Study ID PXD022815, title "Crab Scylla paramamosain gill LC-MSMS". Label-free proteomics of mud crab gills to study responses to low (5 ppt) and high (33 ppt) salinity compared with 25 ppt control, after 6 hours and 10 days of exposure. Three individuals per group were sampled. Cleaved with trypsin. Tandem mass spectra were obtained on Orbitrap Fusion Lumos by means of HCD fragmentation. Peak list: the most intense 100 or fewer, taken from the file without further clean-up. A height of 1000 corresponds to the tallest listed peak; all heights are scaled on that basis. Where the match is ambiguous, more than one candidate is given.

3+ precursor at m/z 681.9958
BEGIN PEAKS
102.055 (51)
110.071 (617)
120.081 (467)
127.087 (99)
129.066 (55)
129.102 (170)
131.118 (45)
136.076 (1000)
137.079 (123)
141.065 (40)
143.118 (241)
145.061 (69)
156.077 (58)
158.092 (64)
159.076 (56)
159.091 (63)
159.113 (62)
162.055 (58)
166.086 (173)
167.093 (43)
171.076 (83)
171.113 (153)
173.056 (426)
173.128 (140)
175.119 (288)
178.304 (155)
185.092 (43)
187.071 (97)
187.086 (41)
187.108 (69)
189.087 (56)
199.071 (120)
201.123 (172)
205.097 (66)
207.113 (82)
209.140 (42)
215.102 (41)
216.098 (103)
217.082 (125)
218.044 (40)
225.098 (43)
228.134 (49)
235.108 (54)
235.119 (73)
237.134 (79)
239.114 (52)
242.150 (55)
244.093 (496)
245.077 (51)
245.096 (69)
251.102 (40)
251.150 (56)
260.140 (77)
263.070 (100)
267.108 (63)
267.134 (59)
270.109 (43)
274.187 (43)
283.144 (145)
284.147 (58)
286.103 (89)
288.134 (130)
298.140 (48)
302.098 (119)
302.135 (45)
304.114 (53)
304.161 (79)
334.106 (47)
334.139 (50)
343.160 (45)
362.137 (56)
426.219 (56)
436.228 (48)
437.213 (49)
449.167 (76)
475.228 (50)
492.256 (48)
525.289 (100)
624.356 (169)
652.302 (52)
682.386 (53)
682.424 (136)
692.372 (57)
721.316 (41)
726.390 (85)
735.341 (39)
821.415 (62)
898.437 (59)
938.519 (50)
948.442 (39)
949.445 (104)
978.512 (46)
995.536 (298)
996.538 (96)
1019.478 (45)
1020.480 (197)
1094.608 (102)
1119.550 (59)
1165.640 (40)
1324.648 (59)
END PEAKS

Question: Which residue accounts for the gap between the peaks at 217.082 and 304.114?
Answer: Delta = 87.032; match: serine (S) (residue mass 87.032).

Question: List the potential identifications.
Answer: TDSVDVM(+15.99)DAVGSNIVVNHR (99%)

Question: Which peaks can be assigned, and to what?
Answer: immonium H = 110.071, y(1)-NH3 = 158.092, y(1) = 175.119, a(2) = 189.087, b(2)-H2O = 199.071, b(2) = 217.082, internal-AVG = 228.134, b(3)-H2O = 286.103, internal-DSV = 302.135, b(3) = 304.114, internal-M(+15.99)DA = 334.106, internal-DAVG = 343.160, internal-DVM(+15.99) = 362.137, y(3) = 426.219, y(4) = 525.289, y(5) = 624.356, y(8) = 938.519, y(9)-NH3 = 978.512, y(9) = 995.536, y(9) isotope = 996.538, y(10) = 1094.608, y(11) = 1165.640

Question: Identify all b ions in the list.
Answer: b2 and b3.